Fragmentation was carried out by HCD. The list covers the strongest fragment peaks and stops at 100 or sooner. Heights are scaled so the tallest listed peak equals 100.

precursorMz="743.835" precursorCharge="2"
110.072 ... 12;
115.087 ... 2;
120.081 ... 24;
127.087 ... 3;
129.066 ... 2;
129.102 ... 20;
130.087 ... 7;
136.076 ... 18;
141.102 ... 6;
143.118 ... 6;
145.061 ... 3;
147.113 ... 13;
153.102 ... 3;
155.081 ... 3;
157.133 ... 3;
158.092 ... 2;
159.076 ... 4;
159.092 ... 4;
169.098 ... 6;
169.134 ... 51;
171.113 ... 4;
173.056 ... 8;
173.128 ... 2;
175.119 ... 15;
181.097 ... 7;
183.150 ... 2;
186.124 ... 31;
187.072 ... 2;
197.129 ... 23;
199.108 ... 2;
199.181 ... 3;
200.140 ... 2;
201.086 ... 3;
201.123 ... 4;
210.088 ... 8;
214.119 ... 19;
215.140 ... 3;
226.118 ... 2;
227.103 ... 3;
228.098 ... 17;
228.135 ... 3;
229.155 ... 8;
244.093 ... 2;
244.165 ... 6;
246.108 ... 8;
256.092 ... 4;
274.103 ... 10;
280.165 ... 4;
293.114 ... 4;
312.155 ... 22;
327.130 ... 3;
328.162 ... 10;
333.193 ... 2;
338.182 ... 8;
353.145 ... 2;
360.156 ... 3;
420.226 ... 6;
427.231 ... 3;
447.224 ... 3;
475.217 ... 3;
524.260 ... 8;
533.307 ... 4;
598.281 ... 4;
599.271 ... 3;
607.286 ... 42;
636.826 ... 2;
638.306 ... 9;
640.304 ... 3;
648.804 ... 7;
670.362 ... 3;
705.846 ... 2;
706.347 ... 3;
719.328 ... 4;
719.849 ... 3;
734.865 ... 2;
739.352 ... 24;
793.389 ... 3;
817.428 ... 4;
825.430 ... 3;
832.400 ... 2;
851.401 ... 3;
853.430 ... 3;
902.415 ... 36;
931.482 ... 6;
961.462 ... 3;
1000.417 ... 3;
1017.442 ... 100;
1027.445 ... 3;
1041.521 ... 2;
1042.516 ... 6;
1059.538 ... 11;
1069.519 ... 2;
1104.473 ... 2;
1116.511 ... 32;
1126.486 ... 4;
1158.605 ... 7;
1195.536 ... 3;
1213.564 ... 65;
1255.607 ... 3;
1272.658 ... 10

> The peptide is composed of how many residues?
12 residues long.

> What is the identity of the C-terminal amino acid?
Arginine, i.e. R.

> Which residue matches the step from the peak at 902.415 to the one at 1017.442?
Observed difference: 115.027. Matching residue: asparagine (N) with deamidation. Residue mass: 115.027.

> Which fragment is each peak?
136.076: immonium Y, 145.061: a2, 158.092: y1-NH3, 159.076: internal GT, 159.092: immonium W, 169.134: internal PV-CO, 171.113: internal TP-CO, 173.056: b2, 175.119: y1, 181.097: internal TP-H2O, 197.129: internal PV, 199.108: internal TP, 246.108: a3, 256.092: b3-H2O, 274.103: b3, 312.155: internal PVN[Deamidated], 338.182: y2, 353.145: b4-H2O, 475.217: internal PVN[Deamidated]Y, 524.260: y3, 598.281: y9-H2O++, 607.286: y9++, 638.306: y4, 648.804: y10-H2O++, 739.352: y5, 902.415: y6, 1000.417: y7-NH3, 1017.442: y7, 1116.511: y8, 1213.564: y9

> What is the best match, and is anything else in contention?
{"DGTPVN[Deamidated]YTNWYR": "99%"}

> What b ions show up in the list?
b2 and b3.